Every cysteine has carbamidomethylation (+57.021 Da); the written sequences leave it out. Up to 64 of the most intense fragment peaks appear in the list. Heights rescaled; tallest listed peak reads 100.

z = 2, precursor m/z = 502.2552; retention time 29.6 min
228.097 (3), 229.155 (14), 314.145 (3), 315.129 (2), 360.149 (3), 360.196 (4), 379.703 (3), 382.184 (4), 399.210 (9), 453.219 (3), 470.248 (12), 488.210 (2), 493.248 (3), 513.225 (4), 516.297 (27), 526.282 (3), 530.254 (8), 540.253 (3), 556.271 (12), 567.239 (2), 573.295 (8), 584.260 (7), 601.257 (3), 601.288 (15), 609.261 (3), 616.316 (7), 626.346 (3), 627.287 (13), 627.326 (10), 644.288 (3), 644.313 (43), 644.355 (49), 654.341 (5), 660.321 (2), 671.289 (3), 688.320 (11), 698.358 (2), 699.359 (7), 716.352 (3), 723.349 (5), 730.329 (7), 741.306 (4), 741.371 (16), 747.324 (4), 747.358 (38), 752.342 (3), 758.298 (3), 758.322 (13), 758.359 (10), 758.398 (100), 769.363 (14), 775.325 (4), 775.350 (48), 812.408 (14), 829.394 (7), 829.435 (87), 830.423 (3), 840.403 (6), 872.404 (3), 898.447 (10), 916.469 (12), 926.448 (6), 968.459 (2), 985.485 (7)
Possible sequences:
#1 SSANQRMPL | 99%
Modifications: none
Theoretical neutral mass: 1002.4917 Da
Matched intensity: 73%
Cleavages seen: 8 of 8
Residues the ladder does not order: none
Matched peaks: b3-H2O at 228.10; y2 at 229.16; b6-NH3²⁺ at 314.15; b4 at 360.15; y3 at 360.20; y6²⁺ at 379.70; internal NQR at 399.21; internal ANQR at 470.25; b5 at 488.21; precursor-H2O²⁺ at 493.25; y4 at 516.30; internal NQRM at 530.25; a6 at 616.32; b6-NH3 at 627.29; y5-NH3 at 627.33; b6 at 644.31; y5 at 644.36; y6-NH3 at 741.37; a7 at 747.36; b7-NH3 at 758.32; y6 at 758.40; b7 at 775.35; y7-NH3 at 812.41; y7 at 829.44; b8 at 872.40; y8 at 916.47

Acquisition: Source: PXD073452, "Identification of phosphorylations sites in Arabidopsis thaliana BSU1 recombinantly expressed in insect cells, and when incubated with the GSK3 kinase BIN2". Sample from Arabidopsis thaliana. Proteins were subjected to digestion with chymotrypsin.